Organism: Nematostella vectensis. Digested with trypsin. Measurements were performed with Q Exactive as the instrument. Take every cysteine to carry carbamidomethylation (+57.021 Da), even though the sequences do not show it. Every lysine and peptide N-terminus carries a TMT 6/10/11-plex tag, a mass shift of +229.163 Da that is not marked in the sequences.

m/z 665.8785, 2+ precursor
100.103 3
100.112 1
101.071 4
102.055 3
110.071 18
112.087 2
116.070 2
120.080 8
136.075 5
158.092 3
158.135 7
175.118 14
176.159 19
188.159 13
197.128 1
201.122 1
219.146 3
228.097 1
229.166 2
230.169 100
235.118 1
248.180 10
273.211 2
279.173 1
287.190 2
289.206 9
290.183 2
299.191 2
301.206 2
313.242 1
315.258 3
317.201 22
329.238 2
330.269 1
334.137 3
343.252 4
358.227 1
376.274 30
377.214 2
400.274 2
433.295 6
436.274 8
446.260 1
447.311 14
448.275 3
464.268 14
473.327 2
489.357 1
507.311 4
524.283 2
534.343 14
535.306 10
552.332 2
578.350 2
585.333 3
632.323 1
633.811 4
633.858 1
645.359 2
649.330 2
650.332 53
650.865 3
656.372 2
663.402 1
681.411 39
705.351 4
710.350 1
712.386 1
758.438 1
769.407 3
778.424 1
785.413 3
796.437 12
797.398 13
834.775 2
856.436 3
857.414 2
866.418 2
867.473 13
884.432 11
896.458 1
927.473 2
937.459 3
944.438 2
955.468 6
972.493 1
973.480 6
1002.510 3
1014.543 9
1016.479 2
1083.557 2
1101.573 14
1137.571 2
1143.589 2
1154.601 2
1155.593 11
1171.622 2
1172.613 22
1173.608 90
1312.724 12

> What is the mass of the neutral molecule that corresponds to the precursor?
Multiplying (m/z − 1.00728) by 2 gives a neutral mass of 1329.742 Da.

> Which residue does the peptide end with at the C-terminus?
That is lysine (K).

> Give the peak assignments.
376.274 [y1 +K] | 447.311 [y2 +A] | 534.343 [y3 +S] | 681.411 [y4 +F] | 796.437 [y5 +D] | 867.473 [y6 +A] | 1014.543 [y7 +F] | 317.201 [b1 +S] | 464.268 [b2 +F] | 535.306 [b3 +A] | 650.332 [b4 +D] | 797.398 [b5 +F] | 884.432 [b6 +S] | 955.468 [b7 +A] | 663.402 [y4-H2O] | 778.424 [y5-H2O] | 446.260 [b2-H2O] | 632.323 [b4-H2O] | 866.418 [b6-H2O] | 937.459 [b7-H2O] | 289.206 [a1] | 436.274 [a2] | 507.311 [a3] | 769.407 [a5] | 856.436 [a6] | 927.473 [a7] | 334.137 [FAD internal] | 120.080 [Imm-F] | 230.169 [whole tag]

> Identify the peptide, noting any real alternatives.
  SFADFSAK (prob. 0.90)

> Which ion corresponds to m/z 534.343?
You are looking at y3 at m/z 534.343, which corresponds to the last 3 residues (SAK), charge 1+.

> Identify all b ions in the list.
b1, b2, b3, b4, b5, b6 and b7.